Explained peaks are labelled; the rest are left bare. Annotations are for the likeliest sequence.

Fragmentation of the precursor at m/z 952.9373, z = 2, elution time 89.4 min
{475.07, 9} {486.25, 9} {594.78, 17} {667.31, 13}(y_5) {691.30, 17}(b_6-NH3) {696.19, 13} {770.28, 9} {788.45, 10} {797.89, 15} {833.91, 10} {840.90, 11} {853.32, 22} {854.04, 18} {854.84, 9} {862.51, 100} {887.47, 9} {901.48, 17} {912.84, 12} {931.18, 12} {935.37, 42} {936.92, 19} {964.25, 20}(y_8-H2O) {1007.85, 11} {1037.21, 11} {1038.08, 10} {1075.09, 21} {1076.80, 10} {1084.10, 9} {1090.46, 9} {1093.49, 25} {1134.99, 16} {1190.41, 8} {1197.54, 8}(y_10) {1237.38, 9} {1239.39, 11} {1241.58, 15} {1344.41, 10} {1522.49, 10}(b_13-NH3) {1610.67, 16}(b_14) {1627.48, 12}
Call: DTNYTLNTDSLDWALY [0.90]
Mods: none | Formula: C85H121N19O31 | Monoisotopic mass: 1903.8476 Da | Error: +6.5 ppm | Explained intensity: 13% | Bonds covered: 3 of 15 | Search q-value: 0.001 | From protein: Complement component 1 Q subcomponent-binding protein, mitochondrial (C1QBP, Q07021) | Location: 221-236 | Organism: Homo sapiens | Cleavage: one end was not made by the enzyme

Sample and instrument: Material from Homo sapiens was analysed. The sample: strain: ABC-1; material: cells; health: lung adenocarcinoma. The protein sample was treated with trypsin for digestion. The fragmentation method was CID, and the measurements were made on LTQ Orbitrap. Low-resolution MS/MS; allow 0.5 m/z on fragment masses.